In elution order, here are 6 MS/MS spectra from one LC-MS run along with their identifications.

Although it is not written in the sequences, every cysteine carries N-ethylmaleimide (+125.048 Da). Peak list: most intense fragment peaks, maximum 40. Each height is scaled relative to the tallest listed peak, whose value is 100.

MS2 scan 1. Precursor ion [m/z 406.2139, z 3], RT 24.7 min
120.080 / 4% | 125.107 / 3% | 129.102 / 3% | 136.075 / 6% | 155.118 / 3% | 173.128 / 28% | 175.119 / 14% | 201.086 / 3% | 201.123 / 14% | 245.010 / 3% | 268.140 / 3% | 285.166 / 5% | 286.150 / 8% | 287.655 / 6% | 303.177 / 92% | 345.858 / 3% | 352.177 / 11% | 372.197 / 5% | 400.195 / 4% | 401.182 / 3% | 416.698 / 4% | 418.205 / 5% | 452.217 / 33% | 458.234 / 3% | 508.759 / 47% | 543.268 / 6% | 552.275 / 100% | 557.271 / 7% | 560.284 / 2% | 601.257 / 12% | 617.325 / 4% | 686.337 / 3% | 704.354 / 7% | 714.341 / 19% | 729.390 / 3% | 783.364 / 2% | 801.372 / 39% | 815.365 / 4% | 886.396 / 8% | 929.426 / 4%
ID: LSIAEERDQR, 0.99
Measured neutral mass: 1215.620 Da
Stretches of unproven order: none
Marked peaks:
175.119 → y_1
303.177 → y_2
418.205 → y_3
287.655 → y_4^2+
352.177 → y_5^2+
416.698 → y_6^2+
452.217 → y_7^2+
508.759 → y_8^2+
552.275 → y_9^2+
201.123 → b_2
285.166 → y_2-18
286.150 → y_2-17
400.195 → y_3-18
401.182 → y_3-17
815.365 → y_6-17
886.396 → y_7-17
543.268 → y_9-18^2+
173.128 → a_2
201.086 → AE internal

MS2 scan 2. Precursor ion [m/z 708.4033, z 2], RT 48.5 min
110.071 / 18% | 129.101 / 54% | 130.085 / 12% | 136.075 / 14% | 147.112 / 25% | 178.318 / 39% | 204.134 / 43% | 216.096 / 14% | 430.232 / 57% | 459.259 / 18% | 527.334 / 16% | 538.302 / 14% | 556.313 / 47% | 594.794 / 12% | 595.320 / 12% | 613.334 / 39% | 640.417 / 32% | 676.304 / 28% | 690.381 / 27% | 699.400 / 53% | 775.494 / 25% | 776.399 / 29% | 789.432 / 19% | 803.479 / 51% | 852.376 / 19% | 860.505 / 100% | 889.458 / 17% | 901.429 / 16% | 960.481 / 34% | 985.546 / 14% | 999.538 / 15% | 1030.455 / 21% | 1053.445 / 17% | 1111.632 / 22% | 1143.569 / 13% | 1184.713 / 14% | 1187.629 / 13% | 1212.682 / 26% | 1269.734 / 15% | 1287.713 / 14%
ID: RSGILLYGPPGTGK, 0.99
Measured neutral mass: 1414.792 Da
Stretches of unproven order: R1-L5, P10-G11
Marked peaks:
147.112 → y_1
204.134 → y_2
459.259 → y_5
556.313 → y_6
613.334 → y_7
776.399 → y_8
527.334 → b_5
640.417 → b_6
803.479 → b_7
860.505 → b_8
1111.632 → b_11
1212.682 → b_12
129.101 → y_1-18
130.085 → y_1-17
538.302 → y_6-18
595.320 → y_7-18
985.546 → y_10-17
699.400 → precursor-18^2+
136.075 → imm(Y)

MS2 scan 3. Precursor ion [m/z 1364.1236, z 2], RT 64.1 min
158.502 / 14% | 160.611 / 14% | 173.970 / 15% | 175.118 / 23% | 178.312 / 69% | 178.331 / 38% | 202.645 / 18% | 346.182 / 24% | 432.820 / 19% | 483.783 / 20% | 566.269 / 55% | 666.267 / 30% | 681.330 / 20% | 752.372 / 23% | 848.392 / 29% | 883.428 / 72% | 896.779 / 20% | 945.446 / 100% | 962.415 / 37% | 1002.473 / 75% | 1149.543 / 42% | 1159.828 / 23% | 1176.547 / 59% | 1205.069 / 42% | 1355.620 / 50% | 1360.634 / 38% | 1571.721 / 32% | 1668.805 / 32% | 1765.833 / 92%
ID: GGFGGPGGNFGGPPPGGPNFGPPGQGYGNR, 0.90
Protein's organism: Rhodotorula toruloides
Measured neutral mass: 2726.233 Da
Stretches of unproven order: G1-G4, P6-G12, P15-G17, P18-N19, P23-Q25, G26-Y27, G28-N29
Marked peaks:
175.118 → y_1
346.182 → y_3
566.269 → y_5
848.392 → y_8
945.446 → y_9
1002.473 → y_10
1149.543 → y_11
1360.634 → y_13
1571.721 → y_16
1668.805 → y_17
1765.833 → y_18
883.428 → y_18^2+
1176.547 → y_25^2+
1205.069 → y_26^2+
962.415 → b_12
1355.620 → precursor-17^2+

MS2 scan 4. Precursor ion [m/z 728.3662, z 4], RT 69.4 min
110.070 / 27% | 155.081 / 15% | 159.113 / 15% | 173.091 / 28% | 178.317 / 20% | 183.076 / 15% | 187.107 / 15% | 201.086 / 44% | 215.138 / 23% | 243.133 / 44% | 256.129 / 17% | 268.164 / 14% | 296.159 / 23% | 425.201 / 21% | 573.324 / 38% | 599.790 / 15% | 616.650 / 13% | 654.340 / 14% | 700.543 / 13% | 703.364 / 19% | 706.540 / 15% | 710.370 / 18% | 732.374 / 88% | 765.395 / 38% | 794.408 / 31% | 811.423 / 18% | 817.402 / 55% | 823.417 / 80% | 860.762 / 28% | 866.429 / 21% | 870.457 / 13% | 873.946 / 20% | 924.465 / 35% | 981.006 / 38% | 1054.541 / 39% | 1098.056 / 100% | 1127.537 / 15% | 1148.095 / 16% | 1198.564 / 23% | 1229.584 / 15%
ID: EALESSVSFLTLHAQVANSDTHPELSK, 0.99
Measured neutral mass: 2909.436 Da
Stretches of unproven order: E1-A2, H13-V16, N18-D20, T21-H22, P23-K27
Marked peaks:
573.324 → y_5
811.423 → y_7
1127.537 → y_10
1198.564 → y_11
599.790 → y_11^2+
817.402 → y_15^2+
873.946 → y_16^2+
924.465 → y_17^2+
616.650 → y_17^3+
981.006 → y_18^2+
654.340 → y_18^3+
1054.541 → y_19^2+
703.364 → y_19^3+
1098.056 → y_20^2+
732.374 → y_20^3+
765.395 → y_21^3+
794.408 → y_22^3+
823.417 → y_23^3+
866.429 → y_24^3+
201.086 → b_2
183.076 → b_2-18
296.159 → b_3-18
425.201 → b_4-18
173.091 → a_2
159.113 → SV-28 internal
187.107 → SV internal
215.138 → LT internal
243.133 → LE internal
110.070 → imm(H)

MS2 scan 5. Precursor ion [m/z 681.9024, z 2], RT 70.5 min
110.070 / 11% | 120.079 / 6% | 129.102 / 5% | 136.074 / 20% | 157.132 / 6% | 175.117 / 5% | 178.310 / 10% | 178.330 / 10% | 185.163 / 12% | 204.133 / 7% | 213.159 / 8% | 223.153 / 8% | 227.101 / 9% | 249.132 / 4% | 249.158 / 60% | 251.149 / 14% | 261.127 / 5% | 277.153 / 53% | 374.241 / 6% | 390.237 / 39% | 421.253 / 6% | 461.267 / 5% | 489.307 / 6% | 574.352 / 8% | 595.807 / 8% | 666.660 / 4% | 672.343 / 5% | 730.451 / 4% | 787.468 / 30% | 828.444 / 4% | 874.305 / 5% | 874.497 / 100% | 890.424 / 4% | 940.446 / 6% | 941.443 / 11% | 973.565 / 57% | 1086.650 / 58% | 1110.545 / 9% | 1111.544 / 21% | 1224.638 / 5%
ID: YILVSGGVISGIGK, 0.99
Measured neutral mass: 1361.790 Da
Stretches of unproven order: Y1-I2, G7-V8, G11-I12, G13-K14
Marked peaks:
204.133 → y_2
374.241 → y_4
461.267 → y_5
574.352 → y_6
730.451 → y_8
787.468 → y_9
874.497 → y_10
973.565 → y_11
1086.650 → y_12
277.153 → b_2
390.237 → b_3
489.307 → b_4
129.102 → y_1-18
249.158 → a_2
185.163 → LV-28 internal
213.159 → LV internal
136.074 → imm(Y)

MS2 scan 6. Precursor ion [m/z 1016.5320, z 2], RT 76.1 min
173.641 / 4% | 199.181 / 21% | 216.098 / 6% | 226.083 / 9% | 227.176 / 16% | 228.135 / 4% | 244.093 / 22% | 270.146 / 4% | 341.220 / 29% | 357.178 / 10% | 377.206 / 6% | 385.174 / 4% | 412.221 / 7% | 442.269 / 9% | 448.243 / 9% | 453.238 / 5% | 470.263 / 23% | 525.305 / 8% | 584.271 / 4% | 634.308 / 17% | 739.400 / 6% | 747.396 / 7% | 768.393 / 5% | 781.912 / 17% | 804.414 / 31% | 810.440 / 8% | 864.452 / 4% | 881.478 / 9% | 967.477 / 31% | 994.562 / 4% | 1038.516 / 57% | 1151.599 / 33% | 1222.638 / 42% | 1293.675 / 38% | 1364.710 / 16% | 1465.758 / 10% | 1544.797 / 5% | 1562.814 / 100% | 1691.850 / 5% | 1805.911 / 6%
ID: IINEPTAAAIAYGLGEATEK, 0.99
Measured neutral mass: 2031.049 Da
Stretches of unproven order: G15-E16, T18-K20
Marked peaks:
377.206 → y_3
448.243 → y_4
634.308 → y_6
747.396 → y_7
804.414 → y_8
967.477 → y_9
1038.516 → y_10
1151.599 → y_11
1222.638 → y_12
1293.675 → y_13
1364.710 → y_14
1465.758 → y_15
1562.814 → y_16
781.912 → y_16^2+
1691.850 → y_17
1805.911 → y_18
227.176 → b_2
341.220 → b_3
470.263 → b_4
739.400 → b_7
810.440 → b_8
881.478 → b_9
994.562 → b_10
1544.797 → y_16-18
453.238 → b_4-17
864.452 → b_9-17
199.181 → a_2
442.269 → a_4
216.098 → NE-28 internal
226.083 → NE-18 internal
228.135 → IN internal
244.093 → NE internal
270.146 → PTA internal
357.178 → INE internal
412.221 → PTAAA internal
525.305 → PTAAAI internal

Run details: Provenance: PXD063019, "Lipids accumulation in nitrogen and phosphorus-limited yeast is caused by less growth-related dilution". Species in the dataset: Yarrowia lipolytica and Rhodotorula toruloides. Proteolysis was carried out with trypsin. The fragmentation method was HCD.